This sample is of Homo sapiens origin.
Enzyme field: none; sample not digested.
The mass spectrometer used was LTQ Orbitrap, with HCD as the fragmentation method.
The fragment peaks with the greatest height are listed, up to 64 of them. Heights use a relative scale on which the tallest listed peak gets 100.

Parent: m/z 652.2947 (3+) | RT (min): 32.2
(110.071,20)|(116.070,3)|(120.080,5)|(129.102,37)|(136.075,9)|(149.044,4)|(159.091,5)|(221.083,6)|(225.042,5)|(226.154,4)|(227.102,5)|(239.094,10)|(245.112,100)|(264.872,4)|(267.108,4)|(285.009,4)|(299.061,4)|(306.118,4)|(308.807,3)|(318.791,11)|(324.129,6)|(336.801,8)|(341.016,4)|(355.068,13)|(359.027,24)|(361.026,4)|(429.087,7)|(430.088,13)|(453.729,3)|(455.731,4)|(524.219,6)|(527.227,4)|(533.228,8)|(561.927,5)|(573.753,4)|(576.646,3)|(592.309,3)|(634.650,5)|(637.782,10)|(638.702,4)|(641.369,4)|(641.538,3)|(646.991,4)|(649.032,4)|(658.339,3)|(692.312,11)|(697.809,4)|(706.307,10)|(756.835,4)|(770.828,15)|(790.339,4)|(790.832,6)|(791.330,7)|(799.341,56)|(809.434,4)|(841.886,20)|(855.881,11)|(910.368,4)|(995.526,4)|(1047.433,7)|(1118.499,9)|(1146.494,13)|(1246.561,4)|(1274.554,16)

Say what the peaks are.
110.071 [imm(H)], 136.075 [imm(Y)], 227.102 [y2-H2O+], 245.112 [y2+], 267.108 [internal HE], 306.118 [internal HEG-H2O], 324.129 [internal HEG], 524.219 [b8++], 573.753 [b9++], 637.782 [b10++], 706.307 [b5+], 770.828 [b12++], 790.339 [b6-NH3+], 790.832 [b13-NH3++], 791.330 [b13-NH3++ isotope], 799.341 [b13++], 855.881 [b14++], 910.368 [b7+], 1047.433 [b8+], 1118.499 [a9+], 1146.494 [b9+], 1246.561 [a10+], 1274.554 [b10+]

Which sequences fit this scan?
EEQRYTCHVQHEGLPE
Conf.: very strong

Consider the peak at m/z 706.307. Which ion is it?
It is b5+ at m/z 706.307: the first 5 residues (EEQRY), charge 1+.

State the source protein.
HLA class I histocompatibility antigen, alpha chain E (HLA-E, P13747), residues 274 to 289; it is shared, with other genes numbering 2.

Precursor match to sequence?
We calculate m/z 652.2953, so the error is -0.8 ppm.

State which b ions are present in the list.
b5, b7, b8, b9, b10, b12, b13 and b14.